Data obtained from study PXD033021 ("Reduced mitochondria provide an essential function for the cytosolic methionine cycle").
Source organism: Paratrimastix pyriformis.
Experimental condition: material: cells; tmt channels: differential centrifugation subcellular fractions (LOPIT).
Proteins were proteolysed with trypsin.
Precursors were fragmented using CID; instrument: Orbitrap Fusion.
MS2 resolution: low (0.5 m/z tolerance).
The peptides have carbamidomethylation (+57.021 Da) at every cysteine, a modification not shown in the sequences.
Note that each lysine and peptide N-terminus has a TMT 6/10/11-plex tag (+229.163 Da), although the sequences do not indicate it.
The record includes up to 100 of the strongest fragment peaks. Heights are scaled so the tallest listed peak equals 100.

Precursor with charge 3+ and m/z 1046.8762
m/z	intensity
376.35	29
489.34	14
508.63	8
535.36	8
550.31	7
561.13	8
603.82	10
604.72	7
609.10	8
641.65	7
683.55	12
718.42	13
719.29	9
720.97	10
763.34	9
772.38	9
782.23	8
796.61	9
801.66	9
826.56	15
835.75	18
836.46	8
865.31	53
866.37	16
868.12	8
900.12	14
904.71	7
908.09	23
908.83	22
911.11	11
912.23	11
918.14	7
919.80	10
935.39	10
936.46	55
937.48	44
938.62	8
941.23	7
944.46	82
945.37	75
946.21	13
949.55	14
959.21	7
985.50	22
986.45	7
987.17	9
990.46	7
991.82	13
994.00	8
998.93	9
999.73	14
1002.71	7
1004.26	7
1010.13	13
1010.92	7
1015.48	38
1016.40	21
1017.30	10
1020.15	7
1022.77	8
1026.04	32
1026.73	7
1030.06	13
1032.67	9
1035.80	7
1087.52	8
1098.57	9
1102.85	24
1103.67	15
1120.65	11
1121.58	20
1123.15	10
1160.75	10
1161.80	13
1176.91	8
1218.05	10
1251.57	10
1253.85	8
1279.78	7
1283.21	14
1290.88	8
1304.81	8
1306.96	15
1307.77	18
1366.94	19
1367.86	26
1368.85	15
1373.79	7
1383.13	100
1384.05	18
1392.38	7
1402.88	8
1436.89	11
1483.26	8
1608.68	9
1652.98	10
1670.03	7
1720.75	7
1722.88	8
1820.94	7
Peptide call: STDFTYVPLISDTYWAIAM(+15.99)DNIK
Certainty: 99%
Runners-up: none close
Modified residues: oxidation on M19
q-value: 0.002
Protein match: Cathepsin D (PAPYR_3404, A0ABQ8US88)
Neutral mass: 3137.607 Da
Residues whose order the peaks leave open: S1-Y6, V7-L9, S11-T13, A16-I17, D20-N21
Fragment matches: {"376.35": "y1", "489.34": "y2", "718.42": "y4", "865.31": "y5", "936.46": "y6", "1120.65": "y8", "561.13": "y8++", "1306.96": "y9", "1098.57": "y17++", "944.46": "b6", "1253.85": "b9", "1366.94": "b10", "1670.03": "b13", "835.75": "b13++", "1010.13": "b15++", "1032.67": "y7-NH3", "1402.88": "y22-H2O++", "763.34": "b5-H2O", "826.56": "b13-H2O++", "908.09": "b14-H2O++", "1015.48": "a7", "866.37": "y5 iso1"}